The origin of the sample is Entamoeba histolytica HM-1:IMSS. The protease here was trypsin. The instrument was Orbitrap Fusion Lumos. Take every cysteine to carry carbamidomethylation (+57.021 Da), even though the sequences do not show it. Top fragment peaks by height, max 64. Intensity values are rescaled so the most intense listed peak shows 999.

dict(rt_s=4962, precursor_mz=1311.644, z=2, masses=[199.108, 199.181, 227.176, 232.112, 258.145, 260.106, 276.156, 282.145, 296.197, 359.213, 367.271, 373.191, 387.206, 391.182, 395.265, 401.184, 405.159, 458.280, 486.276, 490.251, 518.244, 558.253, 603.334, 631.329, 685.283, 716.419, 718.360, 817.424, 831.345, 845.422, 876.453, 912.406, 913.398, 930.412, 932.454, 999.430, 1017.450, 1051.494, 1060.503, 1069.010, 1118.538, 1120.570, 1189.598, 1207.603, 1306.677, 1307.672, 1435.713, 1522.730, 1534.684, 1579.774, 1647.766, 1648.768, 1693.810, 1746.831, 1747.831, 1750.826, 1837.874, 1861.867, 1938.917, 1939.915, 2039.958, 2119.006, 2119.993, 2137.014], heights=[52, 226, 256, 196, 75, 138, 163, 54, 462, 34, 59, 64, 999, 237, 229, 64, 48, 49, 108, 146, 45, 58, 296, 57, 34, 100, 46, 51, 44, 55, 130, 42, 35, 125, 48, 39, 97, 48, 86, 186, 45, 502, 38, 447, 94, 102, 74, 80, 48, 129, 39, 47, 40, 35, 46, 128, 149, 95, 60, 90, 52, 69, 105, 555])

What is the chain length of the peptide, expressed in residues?
24 residues long.

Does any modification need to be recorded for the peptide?
None to report.

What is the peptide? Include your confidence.
LICVPTTSGNGSEVSPFCILVDEK, 0.99

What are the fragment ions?
199.108 int(PT); 199.181 a2; 227.176 b2; 232.112 int(CV-CO); 258.145 y2-H2O; 260.106 int(CV); 276.156 y2; 359.213 a3; 373.191 int(ICV); 387.206 b3; 391.182 y3; 405.159 int(PFC); 458.280 a4; 486.276 b4; 490.251 y4; 518.244 int(PFCI); 558.253 int(PTTSGN); 603.334 y5; 631.329 int(PFCIL); 716.419 y6; 718.360 y12²⁺; 876.453 y7; 1060.503 y20-NH3²⁺; 1069.010 y20²⁺; 1118.538 y21²⁺; 1120.570 y9; 1189.598 y10-H2O; 1207.603 y10; 1306.677 y11; 1307.672 y11 isotope; 1435.713 y12; 1579.774 y14; 1693.810 y15; 1746.831 b17; 1747.831 b17 isotope; 1750.826 y16; 1837.874 y17; 1938.917 y18; 1939.915 y18 isotope; 2039.958 y19; 2119.006 y20-H2O; 2119.993 y20-NH3; 2137.014 y20

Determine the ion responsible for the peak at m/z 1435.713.
m/z: 1435.713 | Ion: y12 | Description: the last 12 residues (EVSPFCILVDEK), charge 1+

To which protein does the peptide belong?
Alcohol dehydrogenase, putative (EHI_166490, C4M7F5), residues 155 to 178.